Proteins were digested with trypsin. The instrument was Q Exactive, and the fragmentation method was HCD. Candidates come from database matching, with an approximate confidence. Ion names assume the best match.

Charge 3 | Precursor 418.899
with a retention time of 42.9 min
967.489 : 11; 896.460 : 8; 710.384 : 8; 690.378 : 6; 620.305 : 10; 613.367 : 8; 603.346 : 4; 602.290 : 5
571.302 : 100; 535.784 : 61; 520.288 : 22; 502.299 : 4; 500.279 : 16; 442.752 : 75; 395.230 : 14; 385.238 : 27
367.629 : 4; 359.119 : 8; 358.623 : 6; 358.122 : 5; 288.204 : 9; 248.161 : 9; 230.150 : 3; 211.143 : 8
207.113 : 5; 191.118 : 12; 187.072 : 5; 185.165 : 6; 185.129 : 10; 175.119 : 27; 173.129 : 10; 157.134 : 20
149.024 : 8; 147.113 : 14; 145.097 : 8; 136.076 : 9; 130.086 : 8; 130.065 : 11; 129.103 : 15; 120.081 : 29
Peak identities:
| m/z | ion |
|---|---|
| 157.134 | a2 |
| 175.119 | y1 |
| 185.129 | b2 |
| 187.072 | internal-AD |
| 211.143 | internal-LP |
| 385.238 | y6²⁺ |
| 442.752 | y7²⁺ |
| 500.279 | y4 |
| 535.784 | y9²⁺ |
| 571.302 | y10²⁺ |
| 613.367 | y5 |
Putative peptide: LAADDRLPLDR
Confidence: 0.99
Modifications: none | Theoretical neutral mass: 1253.6728 Da | Explained intensity: 57% | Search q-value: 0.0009 | Stretches of unproven order: A3-D4, P8-D10